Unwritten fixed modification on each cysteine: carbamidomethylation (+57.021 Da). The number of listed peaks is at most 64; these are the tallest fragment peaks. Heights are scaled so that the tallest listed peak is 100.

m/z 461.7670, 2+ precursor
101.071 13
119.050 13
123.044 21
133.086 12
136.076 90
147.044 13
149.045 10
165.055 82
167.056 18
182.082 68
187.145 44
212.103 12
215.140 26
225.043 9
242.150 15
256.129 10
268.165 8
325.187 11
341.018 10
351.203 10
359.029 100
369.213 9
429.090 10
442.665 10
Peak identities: 136.076 = imm. Y; 182.082 = y1; 187.145 = a2; 215.140 = b2
Sequence: ITSNLIVY (25%); something else (75%)

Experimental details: Digestion was done with trypsin. The mass spectrometer used for acquisition was Q Exactive.